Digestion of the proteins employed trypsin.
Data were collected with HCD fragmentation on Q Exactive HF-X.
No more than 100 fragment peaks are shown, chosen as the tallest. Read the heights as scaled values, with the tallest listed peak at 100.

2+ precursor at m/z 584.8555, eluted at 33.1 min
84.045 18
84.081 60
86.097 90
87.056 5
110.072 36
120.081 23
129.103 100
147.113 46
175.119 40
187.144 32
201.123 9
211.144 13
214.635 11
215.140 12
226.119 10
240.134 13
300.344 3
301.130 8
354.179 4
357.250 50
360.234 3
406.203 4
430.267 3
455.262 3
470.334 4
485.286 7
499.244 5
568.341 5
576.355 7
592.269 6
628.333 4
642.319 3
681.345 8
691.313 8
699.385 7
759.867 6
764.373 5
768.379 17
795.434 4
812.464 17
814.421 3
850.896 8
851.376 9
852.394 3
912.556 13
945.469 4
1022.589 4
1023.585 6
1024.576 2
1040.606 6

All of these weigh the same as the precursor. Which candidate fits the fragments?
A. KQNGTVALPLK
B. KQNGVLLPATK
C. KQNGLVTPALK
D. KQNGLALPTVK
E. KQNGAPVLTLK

A
Number of matched b and y ions: 10 for A, 4 for B, 5 for C, 4 for D and 5 for E.

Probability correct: 99%
Assignments: 84.045: Q-NH3 immonium, 84.081: K-NH3 immonium, 86.097: L/I immonium, 87.056: N immonium, 129.103: y1-H2O, 147.113: y1, 240.134: b2-NH3, 354.179: b3-NH3, 357.250: y3, 455.262: b9(2+), 470.334: y4, 628.333: b6, 699.385: b7, 795.434: b8-NH3, 812.464: b8, 912.556: y9, 1022.589: b10, 1023.585: y10-NH3, 1040.606: y10